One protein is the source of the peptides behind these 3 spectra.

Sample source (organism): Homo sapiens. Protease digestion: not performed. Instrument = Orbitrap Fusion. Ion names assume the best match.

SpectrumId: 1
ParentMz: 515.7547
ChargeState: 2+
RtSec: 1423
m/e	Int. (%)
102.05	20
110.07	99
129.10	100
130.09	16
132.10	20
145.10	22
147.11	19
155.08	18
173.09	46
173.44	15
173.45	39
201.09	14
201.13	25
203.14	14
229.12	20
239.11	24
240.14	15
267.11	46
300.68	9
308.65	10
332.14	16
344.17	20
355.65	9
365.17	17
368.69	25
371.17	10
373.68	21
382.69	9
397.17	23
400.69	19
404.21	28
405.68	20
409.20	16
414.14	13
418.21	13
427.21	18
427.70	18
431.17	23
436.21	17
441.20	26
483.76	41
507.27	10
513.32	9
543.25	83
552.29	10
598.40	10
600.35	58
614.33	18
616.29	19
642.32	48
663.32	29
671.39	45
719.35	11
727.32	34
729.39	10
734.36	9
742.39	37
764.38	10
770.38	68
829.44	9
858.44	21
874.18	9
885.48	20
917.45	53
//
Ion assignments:
| m/z | ion |
|---|---|
| 132.10 | y1+ |
| 203.14 | y2+ |
| 267.11 | b2+ |
| 414.14 | b3+ |
| 727.32 | b6+ |
| 829.44 | y8-CH4SO+ |
| 663.32 | b6-CH4SO+ |
| 355.65 | b6-NH3++ |
| 405.68 | b7-H2O++ |
| 441.20 | b8-H2O++ |
| 239.11 | a2+ |
| 483.76 | p-CH4SO++ |
| 102.05 | E immonium |
| 110.07 | H immonium |
Best hit: HEM[Oxidation]KGQTAI
Reliability: 0.99
Next best: none found

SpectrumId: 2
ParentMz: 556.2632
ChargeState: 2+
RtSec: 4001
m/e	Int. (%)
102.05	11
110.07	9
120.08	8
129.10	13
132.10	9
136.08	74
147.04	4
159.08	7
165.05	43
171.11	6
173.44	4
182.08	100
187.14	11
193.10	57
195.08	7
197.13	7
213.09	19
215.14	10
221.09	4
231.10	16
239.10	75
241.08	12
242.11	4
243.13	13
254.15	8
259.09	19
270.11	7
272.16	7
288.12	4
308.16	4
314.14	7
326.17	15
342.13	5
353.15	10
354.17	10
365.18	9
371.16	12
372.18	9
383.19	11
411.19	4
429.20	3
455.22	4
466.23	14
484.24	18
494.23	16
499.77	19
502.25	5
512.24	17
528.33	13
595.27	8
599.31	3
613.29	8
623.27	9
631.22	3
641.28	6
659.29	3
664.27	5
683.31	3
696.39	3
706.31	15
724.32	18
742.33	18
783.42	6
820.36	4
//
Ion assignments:
| m/z | ion |
|---|---|
| 182.08 | y1+ |
| 239.10 | y2+ |
| 259.09 | b2+ |
| 372.18 | b3+ |
| 429.20 | b4+ |
| 659.29 | b6+ |
| 221.09 | y2-H2O+ |
| 241.08 | b2-H2O+ |
| 354.17 | b3-H2O+ |
| 411.19 | b4-H2O+ |
| 512.24 | b5-H2O+ |
| 641.28 | b6-H2O+ |
| 742.33 | b7-H2O+ |
| 102.05 | a1+ |
| 231.10 | a2+ |
| 159.08 | int(GT) |
| 171.11 | int(LG) |
| 187.14 | int(TL-CO) |
| 197.13 | int(TL-H2O) |
| 215.14 | int(TL) |
| 243.13 | int(EL) |
| 254.15 | int(LGT-H2O) |
| 270.11 | int(GTE-H2O) |
| 272.16 | int(LGT) |
| 288.12 | int(GTE) |
| 136.08 | Y immonium |
Best hit: EELGTETLGY
Reliability: 0.99
Next best: none found

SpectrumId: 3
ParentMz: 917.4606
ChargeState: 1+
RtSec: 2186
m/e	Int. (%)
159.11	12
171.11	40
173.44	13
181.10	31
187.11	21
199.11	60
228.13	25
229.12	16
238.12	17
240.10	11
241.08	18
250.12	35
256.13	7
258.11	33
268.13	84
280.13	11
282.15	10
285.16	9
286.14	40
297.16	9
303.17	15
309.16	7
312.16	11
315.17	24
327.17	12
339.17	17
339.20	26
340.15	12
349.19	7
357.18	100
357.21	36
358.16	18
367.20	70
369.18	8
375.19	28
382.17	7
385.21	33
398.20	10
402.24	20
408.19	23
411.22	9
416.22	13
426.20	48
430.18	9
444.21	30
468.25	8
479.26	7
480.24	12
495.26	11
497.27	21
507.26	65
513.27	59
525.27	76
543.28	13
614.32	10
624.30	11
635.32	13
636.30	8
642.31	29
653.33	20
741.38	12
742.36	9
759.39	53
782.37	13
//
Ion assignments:
| m/z | ion |
|---|---|
| 375.19 | y3+ |
| 759.39 | y7+ |
| 256.13 | b3+ |
| 357.18 | b4+ |
| 444.21 | b5+ |
| 543.28 | b6+ |
| 229.12 | y2-H2O+ |
| 741.38 | y7-H2O+ |
| 742.36 | y7-NH3+ |
| 339.17 | b4-H2O+ |
| 426.20 | b5-H2O+ |
| 525.27 | b6-H2O+ |
| 653.33 | b7-H2O+ |
| 782.37 | b8-H2O+ |
| 228.13 | a3+ |
| 416.22 | a5+ |
| 268.13 | int(PTS-H2O) |
| 286.14 | int(PTS) |
| 297.16 | int(SVQ-H2O) |
| 315.17 | int(SVQ) |
| 385.21 | int(PTSV) |
| 513.27 | int(PTSVQ) |
| 642.31 | int(PTSVQE) |
Best hit: GTPTSVQEV
Reliability: 0.99
Next best: none found

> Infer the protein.
Copper-transporting ATPase 2 (ATP7B, P35670).

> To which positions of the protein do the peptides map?
GTPTSVQEV (451-459), EELGTETLGY (1081-1090), HEMKGQTAI (1172-1180).

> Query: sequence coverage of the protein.
Out of 1465 residues, 28; that is 2%.